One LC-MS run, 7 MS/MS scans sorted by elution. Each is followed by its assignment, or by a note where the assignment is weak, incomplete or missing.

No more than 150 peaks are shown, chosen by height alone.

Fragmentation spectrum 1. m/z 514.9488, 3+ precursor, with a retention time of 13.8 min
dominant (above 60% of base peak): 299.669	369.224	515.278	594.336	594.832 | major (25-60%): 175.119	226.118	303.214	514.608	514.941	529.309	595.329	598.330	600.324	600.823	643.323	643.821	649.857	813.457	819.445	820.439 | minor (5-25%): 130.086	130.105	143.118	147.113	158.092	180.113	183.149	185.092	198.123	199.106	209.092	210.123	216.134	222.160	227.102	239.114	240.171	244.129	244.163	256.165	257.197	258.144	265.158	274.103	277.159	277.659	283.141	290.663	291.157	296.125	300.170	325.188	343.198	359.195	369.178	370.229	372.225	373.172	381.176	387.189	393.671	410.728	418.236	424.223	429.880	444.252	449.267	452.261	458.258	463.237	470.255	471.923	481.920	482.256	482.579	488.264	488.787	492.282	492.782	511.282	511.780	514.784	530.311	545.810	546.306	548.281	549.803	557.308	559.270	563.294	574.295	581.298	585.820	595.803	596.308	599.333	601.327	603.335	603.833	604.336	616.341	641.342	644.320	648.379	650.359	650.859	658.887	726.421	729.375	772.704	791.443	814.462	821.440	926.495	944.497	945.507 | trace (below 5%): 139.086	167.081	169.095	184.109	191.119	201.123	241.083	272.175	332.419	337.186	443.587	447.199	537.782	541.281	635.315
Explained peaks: no ion series assigned
Possible peptides: unidentified
Neutral mass: 1541.825 Da

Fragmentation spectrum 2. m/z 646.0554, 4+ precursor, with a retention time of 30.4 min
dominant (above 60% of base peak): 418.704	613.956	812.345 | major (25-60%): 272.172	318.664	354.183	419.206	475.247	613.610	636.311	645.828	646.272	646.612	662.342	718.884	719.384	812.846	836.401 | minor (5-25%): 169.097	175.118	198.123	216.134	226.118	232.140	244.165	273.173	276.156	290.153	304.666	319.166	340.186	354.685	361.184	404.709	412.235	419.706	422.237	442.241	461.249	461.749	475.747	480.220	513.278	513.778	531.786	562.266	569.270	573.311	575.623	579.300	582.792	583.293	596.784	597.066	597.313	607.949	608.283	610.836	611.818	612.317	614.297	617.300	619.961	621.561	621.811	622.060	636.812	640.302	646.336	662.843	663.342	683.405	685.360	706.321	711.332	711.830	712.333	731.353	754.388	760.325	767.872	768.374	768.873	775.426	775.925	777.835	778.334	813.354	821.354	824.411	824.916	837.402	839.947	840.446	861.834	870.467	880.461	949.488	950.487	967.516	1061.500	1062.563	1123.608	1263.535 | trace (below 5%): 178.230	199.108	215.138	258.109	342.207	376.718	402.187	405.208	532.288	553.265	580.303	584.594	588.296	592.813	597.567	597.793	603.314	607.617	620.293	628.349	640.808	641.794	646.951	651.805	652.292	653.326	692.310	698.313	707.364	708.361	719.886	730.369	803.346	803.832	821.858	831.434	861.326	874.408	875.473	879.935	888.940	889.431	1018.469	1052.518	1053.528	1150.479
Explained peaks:
418.704	b8^2
272.172	y2
419.206	b8^2 iso1
475.247	b9^2
318.664	b6^2
354.183	b7^2
836.401	b8
711.332	y13-98^2
513.278	y10-98^2
621.811	p-98^4 iso1
475.747	b9^2 iso1
949.488	b9
768.374	y14-98^2 iso1
290.153	b5^2
767.872	y14-98^2
621.561	p-98^4
175.118	y1
513.778	y10-98^2 iso1
622.060	p-98^4 iso2
579.300	b5
711.830	y13-98^2 iso1
442.241	b4
837.402	b8 iso1
354.685	b7^2 iso1
419.706	b8^2 iso2
824.411	y15-98^2
319.166	b6^2 iso1
1062.563	b10
562.266	y10^2
531.786	b10^2
273.173	y2 iso1
712.333	y13-98^2 iso2
412.235	y4-98
824.916	y15-98^2 iso1
950.487	b9 iso1
760.325	y13^2
573.311	b11-18^2
685.360	y7-98
768.873	y14-98^2 iso2
707.364	b7
258.109	int GAE
215.138	int IT
641.794	p-17^4
532.288	b10^2 iso1
888.940	y16-98^2
708.361	b7 iso1
580.303	b5 iso1
553.265	y10-18^2
Possible peptides:
  ARVDHGAEIITQS[Phospho]PSRSSVAS[Phospho]PR | 0.85
  ARVDHGAEIIT[Phospho]QSPSRSSVAS[Phospho]PR | 0.10
The fragments leave the site open.
Calculated mass: 2580.1847 Da | Share of listed intensity explained: 38% | Bonds covered: 10 of 22 | Neutral mass: 2580.192 Da

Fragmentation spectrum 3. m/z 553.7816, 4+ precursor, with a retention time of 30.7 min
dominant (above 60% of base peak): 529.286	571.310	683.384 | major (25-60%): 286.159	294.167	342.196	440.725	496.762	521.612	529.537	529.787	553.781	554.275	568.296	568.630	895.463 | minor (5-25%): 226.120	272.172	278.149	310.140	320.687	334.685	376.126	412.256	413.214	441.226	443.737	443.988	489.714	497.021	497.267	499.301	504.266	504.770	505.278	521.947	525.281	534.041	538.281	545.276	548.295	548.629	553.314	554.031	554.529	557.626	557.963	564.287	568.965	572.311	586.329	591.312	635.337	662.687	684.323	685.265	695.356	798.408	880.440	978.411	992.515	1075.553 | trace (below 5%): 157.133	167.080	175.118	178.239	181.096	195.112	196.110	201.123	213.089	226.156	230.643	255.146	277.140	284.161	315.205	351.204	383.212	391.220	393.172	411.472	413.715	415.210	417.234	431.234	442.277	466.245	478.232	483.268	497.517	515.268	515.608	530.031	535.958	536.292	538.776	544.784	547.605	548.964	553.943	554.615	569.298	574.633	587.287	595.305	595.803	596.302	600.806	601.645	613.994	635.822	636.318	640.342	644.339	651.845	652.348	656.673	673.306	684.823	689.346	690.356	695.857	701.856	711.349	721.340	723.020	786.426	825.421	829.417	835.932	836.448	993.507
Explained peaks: no ion series assigned
Possible peptides: not identified
Neutral mass: 2211.097 Da

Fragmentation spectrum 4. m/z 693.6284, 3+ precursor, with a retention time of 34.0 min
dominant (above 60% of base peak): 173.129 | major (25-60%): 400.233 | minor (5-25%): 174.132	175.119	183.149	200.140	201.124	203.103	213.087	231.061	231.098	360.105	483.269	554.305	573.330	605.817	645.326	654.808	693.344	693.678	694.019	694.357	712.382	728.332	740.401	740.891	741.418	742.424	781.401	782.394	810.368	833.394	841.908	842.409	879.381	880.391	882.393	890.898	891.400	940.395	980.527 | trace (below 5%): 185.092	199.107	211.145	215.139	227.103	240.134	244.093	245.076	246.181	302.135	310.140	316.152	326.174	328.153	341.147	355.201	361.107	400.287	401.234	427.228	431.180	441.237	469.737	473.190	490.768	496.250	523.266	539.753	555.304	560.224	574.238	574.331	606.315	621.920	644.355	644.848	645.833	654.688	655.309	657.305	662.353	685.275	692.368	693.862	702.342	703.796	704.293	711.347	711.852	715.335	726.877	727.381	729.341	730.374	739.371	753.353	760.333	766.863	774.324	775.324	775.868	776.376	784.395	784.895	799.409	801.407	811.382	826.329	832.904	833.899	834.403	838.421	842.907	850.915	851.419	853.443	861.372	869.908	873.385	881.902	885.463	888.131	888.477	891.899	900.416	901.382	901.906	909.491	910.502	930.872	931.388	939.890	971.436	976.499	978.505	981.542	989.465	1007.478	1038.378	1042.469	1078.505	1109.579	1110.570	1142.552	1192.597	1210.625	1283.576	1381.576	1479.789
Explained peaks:
173.129	a2
400.233	y3
890.898	y16-98^2
201.124	b2
360.105	int DDE
891.400	y16-98^2 iso1
879.381	y8-98
833.394	y15-98^2
654.808	y12-98^2
175.119	y1
712.382	y7-98
203.103	int TE-28
231.098	int TE
200.140	int AK
483.269	y4-98
940.395	y16^2 iso1
231.061	int DD
554.305	y5-98
810.368	y7
880.391	y8-98 iso1
213.087	int TE-18
174.132	a2 iso1
401.234	y3 iso1
939.890	y16^2
555.304	y5-98 iso1
1007.478	y9-98
711.347	y13-98^2
1078.505	y10-98
775.868	y14-98^2
891.899	y16-98^2 iso2
473.190	int IDDE
833.899	y15-98^2 iso1
931.388	y16-17^2
316.152	b3
834.403	y15-98^2 iso2
760.333	y13^2
704.293	y12^2 iso1
245.076	int DE
431.180	b4
215.139	int IT
655.309	y12-98^2 iso1
776.376	y14-98^2 iso1
560.224	b5
539.753	y10-98^2
703.796	y12^2
930.872	y16-18^2
361.107	int DDE iso1
302.135	int TEA
711.852	y13-98^2 iso1
Possible peptides:
  SIDDEITEAKS[Phospho]GTAT[Phospho]PQR | 0.95
Calculated mass: 2077.8606 Da | Share of listed intensity explained: 49% | Bonds covered: 8 of 17 | Neutral mass: 2077.863 Da

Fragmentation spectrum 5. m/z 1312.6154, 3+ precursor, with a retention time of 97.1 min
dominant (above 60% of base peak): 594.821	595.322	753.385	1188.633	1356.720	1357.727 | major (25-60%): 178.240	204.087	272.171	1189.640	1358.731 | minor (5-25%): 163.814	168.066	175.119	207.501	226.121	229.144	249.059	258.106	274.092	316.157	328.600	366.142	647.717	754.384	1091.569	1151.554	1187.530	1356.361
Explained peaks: no ion series assigned
Possible peptides: unidentified
Neutral mass: 3934.824 Da

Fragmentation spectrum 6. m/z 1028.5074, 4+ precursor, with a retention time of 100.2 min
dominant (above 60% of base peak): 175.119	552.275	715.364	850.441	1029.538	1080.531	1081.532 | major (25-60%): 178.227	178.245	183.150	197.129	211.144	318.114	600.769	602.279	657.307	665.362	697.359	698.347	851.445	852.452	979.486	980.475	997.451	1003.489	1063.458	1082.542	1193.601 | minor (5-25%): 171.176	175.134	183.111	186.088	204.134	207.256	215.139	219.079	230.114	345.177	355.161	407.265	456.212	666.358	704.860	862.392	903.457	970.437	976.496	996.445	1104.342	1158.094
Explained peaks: no ion series assigned
Possible peptides: unassigned
Neutral mass: 4110.000 Da

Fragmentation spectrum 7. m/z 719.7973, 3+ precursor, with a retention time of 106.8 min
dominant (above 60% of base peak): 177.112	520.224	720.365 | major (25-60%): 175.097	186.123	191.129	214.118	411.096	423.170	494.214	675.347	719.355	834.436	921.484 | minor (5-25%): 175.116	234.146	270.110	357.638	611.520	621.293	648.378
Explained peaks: no ion series assigned
Possible peptides: no reliable match
Neutral mass: 2156.370 Da

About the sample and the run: Origin (species): Mus musculus. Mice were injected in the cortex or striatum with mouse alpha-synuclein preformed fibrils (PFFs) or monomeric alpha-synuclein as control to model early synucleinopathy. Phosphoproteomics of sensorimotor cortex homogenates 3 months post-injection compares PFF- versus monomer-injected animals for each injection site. Conditions of this sample: strain: C57; material: sensorimotor cortex homogenate; treatment: alpha-synuclein preformed fibrils; time: 3 months post-injection; extract: phosphopeptide enrichment (PolyMAC). Protein cleavage by trypsin. Fragment spectra were generated by HCD and measured on Orbitrap Fusion Lumos.